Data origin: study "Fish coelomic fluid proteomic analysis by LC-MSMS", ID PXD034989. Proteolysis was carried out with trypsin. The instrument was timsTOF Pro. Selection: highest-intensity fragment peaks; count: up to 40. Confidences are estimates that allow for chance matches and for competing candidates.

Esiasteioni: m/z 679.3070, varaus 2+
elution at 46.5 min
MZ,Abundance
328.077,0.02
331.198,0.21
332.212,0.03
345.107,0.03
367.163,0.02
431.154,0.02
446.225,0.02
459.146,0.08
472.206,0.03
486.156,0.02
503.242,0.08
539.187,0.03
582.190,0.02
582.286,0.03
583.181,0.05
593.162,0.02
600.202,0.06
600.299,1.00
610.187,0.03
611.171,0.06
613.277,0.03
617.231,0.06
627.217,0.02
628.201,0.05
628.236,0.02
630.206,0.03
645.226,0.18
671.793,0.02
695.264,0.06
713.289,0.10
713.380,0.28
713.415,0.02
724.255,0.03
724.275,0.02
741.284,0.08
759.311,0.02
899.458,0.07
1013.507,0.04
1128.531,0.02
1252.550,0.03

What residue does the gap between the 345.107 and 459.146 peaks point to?
Spacing 114.039 -> asparagine (N), residue mass 114.043.

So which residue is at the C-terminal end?
K = lysine.

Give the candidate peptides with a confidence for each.
DNDNWIPGDPSK
Chance of being right: 0.99

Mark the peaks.
b3-17	328.077
y3	331.198
b3	345.107
internal PGDP	367.163
a4	431.154
y4	446.225
b4	459.146
y5	503.242
y6-18	582.286
y6	600.299
y11-17^2+	613.277
a5	617.231
b5-18	627.217
b5-17	628.201
b5	645.226
y7	713.380
b6-17	741.284
y8	899.458
y9	1013.507
y10	1128.531